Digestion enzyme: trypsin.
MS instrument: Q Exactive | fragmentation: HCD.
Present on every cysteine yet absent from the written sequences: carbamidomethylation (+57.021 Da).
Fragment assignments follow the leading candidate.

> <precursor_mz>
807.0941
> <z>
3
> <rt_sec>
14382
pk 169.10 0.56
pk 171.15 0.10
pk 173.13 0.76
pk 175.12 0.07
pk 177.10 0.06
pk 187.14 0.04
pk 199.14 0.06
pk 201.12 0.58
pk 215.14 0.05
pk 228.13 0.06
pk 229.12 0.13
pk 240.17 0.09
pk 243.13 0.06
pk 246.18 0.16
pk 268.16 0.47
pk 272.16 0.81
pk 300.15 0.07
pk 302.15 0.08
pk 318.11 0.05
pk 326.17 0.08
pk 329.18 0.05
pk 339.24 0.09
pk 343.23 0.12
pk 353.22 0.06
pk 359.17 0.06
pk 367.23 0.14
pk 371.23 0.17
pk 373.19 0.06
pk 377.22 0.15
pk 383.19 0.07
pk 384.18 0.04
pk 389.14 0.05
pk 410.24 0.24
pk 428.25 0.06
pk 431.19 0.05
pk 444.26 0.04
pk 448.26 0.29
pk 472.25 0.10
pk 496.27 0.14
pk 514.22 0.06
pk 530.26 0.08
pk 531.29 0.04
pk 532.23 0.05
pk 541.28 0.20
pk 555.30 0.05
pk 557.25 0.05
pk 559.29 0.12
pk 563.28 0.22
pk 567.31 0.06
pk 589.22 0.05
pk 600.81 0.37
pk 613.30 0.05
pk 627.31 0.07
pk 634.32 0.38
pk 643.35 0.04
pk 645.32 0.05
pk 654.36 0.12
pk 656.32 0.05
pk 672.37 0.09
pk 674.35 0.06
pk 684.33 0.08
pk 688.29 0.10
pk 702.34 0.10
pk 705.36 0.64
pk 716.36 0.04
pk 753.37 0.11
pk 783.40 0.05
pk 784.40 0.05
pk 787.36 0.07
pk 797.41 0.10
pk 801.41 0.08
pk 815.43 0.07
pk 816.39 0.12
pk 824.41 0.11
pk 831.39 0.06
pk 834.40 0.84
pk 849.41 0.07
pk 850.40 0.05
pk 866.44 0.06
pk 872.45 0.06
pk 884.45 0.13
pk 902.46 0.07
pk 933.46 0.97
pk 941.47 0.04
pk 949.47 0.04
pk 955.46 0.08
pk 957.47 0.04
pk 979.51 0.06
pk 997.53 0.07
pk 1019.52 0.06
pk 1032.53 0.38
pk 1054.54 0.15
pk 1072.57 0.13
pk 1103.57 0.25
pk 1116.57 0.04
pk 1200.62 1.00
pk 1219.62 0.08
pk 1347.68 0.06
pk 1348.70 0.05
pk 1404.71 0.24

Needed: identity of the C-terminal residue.
Residue: lysine (K).

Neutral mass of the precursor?
2418.260 Da, which is the difference m/z − 1.00728 multiplied by 3.

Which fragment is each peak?
246.18 y2+; 377.22 y3+; 448.26 y4+; 563.28 y5+; 634.32 y6+; 705.36 y7+; 834.40 y8+; 933.46 y9+; 1032.53 y10+; 1103.57 y11+; 1200.62 y12+; 600.81 y12++; 1347.68 y13+; 674.35 y13++; 1404.71 y14+; 201.12 b2+; 272.16 b3+; 371.23 b4+; 428.25 b5+; 559.29 b6+; 672.37 b7+; 801.41 b8+; 902.46 b9+; 1072.57 b11+; 1219.62 b12+; 816.39 y8-H2O+; 353.22 b4-H2O+; 410.24 b5-H2O+; 541.28 b6-H2O+; 654.36 b7-H2O+; 783.40 b8-H2O+; 884.45 b9-H2O+; 997.53 b10-H2O+; 173.13 a2+; 343.23 a4+; 531.29 a6+; 169.10 int. PA; 171.15 int. VV-CO; 187.14 int. TL-CO; 199.14 int. VV; 215.14 int. TL; 228.13 int. AVG; 229.12 int. VE; 243.13 int. IE; 268.16 int. PAV; 300.15 int. VEA; 302.15 int. GMI; 318.11 int. DAM; 359.17 int. AVGM; 367.23 int. PAVV; 373.19 int. GFPA; 389.14 int. ADAM; 431.19 int. GMIE; 496.27 int. PAVVE; 567.31 int. PAVVEA

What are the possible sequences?
SIAVGMIETLGFPAVVEAADAMVK (almost certain)